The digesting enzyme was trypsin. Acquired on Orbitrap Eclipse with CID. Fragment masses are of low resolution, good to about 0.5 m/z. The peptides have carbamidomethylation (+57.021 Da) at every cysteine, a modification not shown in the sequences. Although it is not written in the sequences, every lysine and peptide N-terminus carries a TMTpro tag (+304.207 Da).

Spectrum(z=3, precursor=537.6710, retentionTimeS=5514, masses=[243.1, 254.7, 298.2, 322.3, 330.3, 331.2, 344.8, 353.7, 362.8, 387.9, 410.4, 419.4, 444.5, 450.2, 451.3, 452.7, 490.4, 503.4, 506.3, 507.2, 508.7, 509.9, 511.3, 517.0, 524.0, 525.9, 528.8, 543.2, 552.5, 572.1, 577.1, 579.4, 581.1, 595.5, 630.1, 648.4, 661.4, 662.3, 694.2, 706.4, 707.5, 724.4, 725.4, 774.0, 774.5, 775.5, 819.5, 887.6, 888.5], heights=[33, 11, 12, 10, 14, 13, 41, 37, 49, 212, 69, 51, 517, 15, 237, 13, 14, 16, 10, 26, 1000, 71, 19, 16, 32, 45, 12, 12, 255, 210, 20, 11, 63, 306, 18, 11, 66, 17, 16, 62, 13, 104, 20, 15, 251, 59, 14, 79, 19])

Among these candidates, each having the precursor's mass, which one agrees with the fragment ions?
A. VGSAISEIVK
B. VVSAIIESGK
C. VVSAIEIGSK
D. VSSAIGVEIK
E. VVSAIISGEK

Choose B, VVSAIIESGK.

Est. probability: 0.99
Explained peaks:
  362.8 y4++
  387.9 b5++
  419.4 y5++
  444.5 b6++
  451.3 y1
  508.7 b7++
  552.5 b8++
  572.1 b9-H2O++
  581.1 b9++
  595.5 y3
  661.4 b4
  662.3 b4 isotope
  706.4 y4-H2O
  707.5 y4-H2O isotope
  724.4 y4
  725.4 y4 isotope
  774.5 b5
  775.5 b5 isotope
  887.6 b6
  888.5 b6 isotope